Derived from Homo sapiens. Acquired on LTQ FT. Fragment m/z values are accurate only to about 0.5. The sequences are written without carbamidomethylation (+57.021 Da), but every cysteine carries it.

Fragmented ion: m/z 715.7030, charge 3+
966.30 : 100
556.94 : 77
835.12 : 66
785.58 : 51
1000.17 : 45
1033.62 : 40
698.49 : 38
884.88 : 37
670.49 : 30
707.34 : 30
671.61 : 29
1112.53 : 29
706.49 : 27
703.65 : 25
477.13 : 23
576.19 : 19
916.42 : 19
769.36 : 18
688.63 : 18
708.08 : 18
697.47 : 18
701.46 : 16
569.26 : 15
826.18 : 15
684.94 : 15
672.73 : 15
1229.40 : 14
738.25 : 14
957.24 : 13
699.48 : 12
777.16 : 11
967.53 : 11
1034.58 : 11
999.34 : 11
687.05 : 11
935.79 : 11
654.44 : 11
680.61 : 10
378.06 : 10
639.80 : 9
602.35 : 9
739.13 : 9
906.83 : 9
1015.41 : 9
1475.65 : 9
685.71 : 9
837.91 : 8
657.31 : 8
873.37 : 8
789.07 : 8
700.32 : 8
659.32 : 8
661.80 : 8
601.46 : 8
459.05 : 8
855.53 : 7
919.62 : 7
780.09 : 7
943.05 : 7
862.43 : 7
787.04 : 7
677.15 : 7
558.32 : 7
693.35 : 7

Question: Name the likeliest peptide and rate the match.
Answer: DVYVVTDQIPVFVTMFQK(ox)
Match confidence: very strong
Other candidates: none found

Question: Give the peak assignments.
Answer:
- y4, 569.26
- y5, 670.49
- y6, 769.36
- y7, 916.42
- y9, 1112.53
- y9++, 556.94
- y13++, 785.58
- y14++, 835.12
- y15++, 884.88
- y16++, 966.30
- b3, 378.06
- b4, 477.13
- b5, 576.19
- b9, 1033.62
- b13, 1475.65
- b13++, 738.25
- b14++, 789.07
- b5-H2O, 558.32
- b6-H2O, 659.32
- b14-H2O++, 780.09
- y8 or y17++, 1015.41
- b9 isotope, 1034.58

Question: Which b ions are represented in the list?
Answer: b3, b4, b5, b9, b13 and b14.

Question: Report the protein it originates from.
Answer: Transmembrane glycoprotein NMB (GPNMB, Q14956), residues 228 to 245.

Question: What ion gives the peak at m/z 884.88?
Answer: m/z: 884.88 | Ion: y15++ | Description: the last 15 residues (VVTDQIPVFVTMFQK), charge 2+

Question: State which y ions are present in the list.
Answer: y4, y5, y6, y7, y9, y13, y14, y15 and y16.